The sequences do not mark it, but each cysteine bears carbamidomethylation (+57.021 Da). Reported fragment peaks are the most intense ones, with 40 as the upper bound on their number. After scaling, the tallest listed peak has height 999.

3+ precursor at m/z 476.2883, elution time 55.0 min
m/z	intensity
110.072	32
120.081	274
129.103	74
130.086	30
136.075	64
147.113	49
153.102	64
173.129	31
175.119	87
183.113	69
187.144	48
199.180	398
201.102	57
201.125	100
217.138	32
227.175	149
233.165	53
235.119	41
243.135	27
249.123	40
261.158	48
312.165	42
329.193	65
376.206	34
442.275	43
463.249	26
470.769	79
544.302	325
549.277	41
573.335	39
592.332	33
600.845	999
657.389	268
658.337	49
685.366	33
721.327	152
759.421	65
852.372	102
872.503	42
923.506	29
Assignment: LLLFVRNELPGR
Conf.: 99%
Molecular formula: C66H111N19O16
Calculated mass: 1425.8456 Da
Share of listed intensity explained: 70%
Backbone bonds with an ion: 8 of 11
Observed mass: 1425.843 Da
Order not shown by the fragments: V5-R6, N7-E8, P10-G11
Ions assigned:
600.85	y(10)^2+
199.18	a(2)
544.30	y(9)^2+
120.08	immonium F
657.39	y(11)^2+
227.18	b(2)
175.12	y(1)
470.77	y(8)^2+
329.19	y(3)
233.17	LF-CO internal
261.16	LF internal
442.28	y(4)
312.17	y(3)-NH3
685.37	y(6)
592.33	y(10)-NH3^2+
923.51	y(8)-NH3
243.14	EL internal

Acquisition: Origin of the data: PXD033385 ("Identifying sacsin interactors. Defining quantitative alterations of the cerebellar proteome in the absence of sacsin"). The study's record names Homo sapiens and Mus musculus. The sample: strain: C57BL/6; material: cerebellum; genotype: Sacs knockout; extract: whole tissue lysate (8 M urea); method: Orbitrap Exploris 480. The protease used was trypsin. Ion dissociation was performed by HCD.